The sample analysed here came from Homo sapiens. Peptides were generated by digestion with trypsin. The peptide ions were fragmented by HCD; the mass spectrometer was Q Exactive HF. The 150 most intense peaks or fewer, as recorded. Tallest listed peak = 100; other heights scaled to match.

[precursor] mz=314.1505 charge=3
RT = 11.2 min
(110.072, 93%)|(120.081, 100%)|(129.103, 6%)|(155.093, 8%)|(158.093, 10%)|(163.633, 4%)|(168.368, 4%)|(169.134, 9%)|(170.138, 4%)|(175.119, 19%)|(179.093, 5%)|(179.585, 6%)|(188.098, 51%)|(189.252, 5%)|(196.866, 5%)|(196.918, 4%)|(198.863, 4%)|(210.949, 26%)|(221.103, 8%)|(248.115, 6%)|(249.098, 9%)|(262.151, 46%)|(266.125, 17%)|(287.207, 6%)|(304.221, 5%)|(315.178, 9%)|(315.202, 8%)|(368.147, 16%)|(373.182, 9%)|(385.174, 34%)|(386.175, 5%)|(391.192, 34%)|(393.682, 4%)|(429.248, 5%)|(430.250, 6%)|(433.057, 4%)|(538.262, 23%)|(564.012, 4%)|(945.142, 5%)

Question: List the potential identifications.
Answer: HQHFESR (99%)

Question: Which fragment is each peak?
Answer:
m/z 120.081: imm. F
m/z 110.072: imm. H
m/z 262.151: y2
m/z 391.192: y3
m/z 385.174: b3-H2O
m/z 538.262: y4
m/z 175.119: y1
m/z 266.125: b2
m/z 158.093: y1-NH3
m/z 249.098: b2-NH3
m/z 373.182: y3-H2O
m/z 248.115: b2-H2O
m/z 386.175: b3-H2O isotope
m/z 393.682: y6-NH3++

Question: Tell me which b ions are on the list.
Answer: b2.